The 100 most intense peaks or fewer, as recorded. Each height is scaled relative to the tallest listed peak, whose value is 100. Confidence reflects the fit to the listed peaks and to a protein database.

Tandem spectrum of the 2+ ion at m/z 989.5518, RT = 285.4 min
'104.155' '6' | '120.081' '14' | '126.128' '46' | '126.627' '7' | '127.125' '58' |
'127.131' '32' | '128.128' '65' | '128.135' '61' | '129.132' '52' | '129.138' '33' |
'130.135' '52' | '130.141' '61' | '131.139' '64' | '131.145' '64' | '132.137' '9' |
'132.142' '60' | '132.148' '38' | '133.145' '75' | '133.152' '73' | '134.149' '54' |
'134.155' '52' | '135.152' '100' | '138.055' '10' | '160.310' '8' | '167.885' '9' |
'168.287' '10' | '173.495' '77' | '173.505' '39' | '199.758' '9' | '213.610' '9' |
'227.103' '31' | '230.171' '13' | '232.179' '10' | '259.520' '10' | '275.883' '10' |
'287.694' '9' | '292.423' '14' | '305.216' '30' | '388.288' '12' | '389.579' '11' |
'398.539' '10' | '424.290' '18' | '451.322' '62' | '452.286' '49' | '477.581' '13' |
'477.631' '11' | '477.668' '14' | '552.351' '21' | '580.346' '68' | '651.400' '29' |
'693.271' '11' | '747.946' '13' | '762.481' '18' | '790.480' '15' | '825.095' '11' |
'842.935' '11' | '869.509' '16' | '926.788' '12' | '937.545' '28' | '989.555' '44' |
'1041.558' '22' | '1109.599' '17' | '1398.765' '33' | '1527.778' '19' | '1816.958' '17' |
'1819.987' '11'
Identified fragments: 120.081 = imm(F), 126.128 = reporter, 127.125 = reporter, 127.131 = reporter, 128.128 = reporter, 128.135 = reporter, 129.132 = reporter, 129.138 = reporter, 130.135 = reporter, 130.141 = reporter, 131.139 = reporter, 131.145 = reporter, 132.137 = reporter, 132.142 = reporter, 132.148 = reporter, 133.145 = reporter, 133.152 = reporter, 134.149 = reporter, 134.155 = reporter, 135.152 = reporter, 305.216 = tag ion, 424.290 = a1, 451.322 = y1, 452.286 = b1, 552.351 = a2, 580.346 = b2, 651.400 = y3, 762.481 = a4, 790.480 = b4, 869.509 = y5, 937.545 = b5, 989.555 = precursor++, 1041.558 = y7, 1109.599 = b7, 1527.778 = b11
Best match: (+304.21)-FQPLFGDFAAEK(+304.21)
How sure: very high
Formula: C82[13C]14H142N16[15N]4O24
Theoretical neutral mass: 1977.0857 Da
Cleavages seen: 7 of 11
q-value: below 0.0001
Protein: Ribosome biogenesis regulatory protein homolog (Rrs1, Q9CYH6)
Position in protein: 254-265
Organism: Mus musculus
Measured neutral mass: 1977.089 Da
Order taken from the database: P3-L4, G6-D7, F8-A9, A10-E11

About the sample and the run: The origin of the sample is Mus musculus. Cells lysed in 2% SDS/TCEP buffer with protease and phosphatase inhibitors, boiled, clarified; protein digested and analysed by LC-MS/MS on an Orbitrap Fusion, likely isobaric-labelled multiplexes with peptide fractions. Peptides were generated by digestion with trypsin. Spectra were recorded on Orbitrap Fusion using HCD fragmentation.